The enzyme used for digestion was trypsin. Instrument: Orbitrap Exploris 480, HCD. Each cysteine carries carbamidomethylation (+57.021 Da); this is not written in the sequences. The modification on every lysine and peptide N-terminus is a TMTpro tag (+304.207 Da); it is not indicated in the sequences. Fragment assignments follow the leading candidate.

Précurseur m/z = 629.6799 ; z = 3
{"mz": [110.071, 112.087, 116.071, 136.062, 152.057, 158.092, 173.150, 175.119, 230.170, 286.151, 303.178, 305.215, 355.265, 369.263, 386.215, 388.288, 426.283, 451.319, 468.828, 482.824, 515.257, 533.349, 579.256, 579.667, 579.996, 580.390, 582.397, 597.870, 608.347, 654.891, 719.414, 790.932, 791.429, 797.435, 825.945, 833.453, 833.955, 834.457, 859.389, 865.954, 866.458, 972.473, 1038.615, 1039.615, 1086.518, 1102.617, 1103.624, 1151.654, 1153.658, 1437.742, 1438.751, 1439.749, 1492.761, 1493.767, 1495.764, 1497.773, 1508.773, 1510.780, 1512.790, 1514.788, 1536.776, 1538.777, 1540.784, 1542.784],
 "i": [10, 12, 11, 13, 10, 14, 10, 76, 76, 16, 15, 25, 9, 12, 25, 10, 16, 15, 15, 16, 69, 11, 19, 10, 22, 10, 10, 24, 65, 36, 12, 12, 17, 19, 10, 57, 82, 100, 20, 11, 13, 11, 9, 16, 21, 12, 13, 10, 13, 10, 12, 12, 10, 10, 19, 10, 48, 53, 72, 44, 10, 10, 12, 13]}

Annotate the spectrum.
175.119 is y1, 303.178 is y2, 579.256 is y4, 369.263 is b1(2+), 426.283 is b2(2+), 482.824 is b3(2+), 533.349 is b4(2+), 654.891 is b6(2+), 719.414 is b7(2+), 158.092 is y1-17, 286.151 is y2-17, 386.215 is y3-64, 515.257 is y4-64, 859.389 is y7-64, 972.473 is y8-64, 1086.518 is y9-64, 608.347 is precursor-64(3+), 112.087 is imm R-17, 305.215 is tag ion

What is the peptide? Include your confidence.
KNLTQDEM(+15.99)QR
Chance of being right: 99%

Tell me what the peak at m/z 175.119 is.
Assignment for m/z 175.119: y1, i.e. the last residue (R), charge 1+.

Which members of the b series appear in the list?
b1, b2, b3, b4, b6 and b7.